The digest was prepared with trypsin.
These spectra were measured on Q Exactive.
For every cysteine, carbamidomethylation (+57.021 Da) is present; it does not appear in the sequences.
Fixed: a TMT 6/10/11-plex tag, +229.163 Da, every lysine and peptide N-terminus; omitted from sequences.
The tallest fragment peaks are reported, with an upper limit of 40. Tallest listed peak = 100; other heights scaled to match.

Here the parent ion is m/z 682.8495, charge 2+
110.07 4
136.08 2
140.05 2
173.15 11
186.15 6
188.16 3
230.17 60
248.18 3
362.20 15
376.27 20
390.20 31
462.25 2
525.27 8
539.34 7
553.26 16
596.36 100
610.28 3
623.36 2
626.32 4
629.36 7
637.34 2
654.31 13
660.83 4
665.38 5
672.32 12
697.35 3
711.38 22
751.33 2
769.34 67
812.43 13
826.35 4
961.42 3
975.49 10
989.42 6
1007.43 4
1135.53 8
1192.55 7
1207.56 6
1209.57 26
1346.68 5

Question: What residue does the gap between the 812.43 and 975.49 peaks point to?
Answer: The residue matching the gap of 163.06 is tyrosine (Y), residue mass 163.06.

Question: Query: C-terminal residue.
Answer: Lysine, i.e. K.

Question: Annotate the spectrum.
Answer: 376.27 -> y1 | 539.34 -> y2 | 596.36 -> y3 | 711.38 -> y4 | 812.43 -> y5 | 975.49 -> y6 | 390.20 -> b1 | 553.26 -> b2 | 654.31 -> b3 | 769.34 -> b4 | 826.35 -> b5 | 989.42 -> b6 | 751.33 -> b4-H2O | 362.20 -> a1 | 525.27 -> a2 | 626.32 -> a3 | 961.42 -> a6 | 136.08 -> imm(Y) | 230.17 -> whole tag

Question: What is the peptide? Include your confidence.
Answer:
1. CYTN(deam)GYK (prob. 0.99)

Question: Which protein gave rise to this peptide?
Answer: Lysozyme (NEMVEDRAFT_v1g242983, A7S5E7), residues 141 to 147.

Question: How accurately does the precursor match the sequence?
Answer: The error is -0.2 ppm relative to the theoretical m/z of 682.8497.

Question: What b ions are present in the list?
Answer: b1, b2, b3, b4, b5 and b6.

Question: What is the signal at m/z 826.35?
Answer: The ion b5 gives the peak at m/z 826.35; it corresponds to the first 5 residues (CYTNG), charge 1+.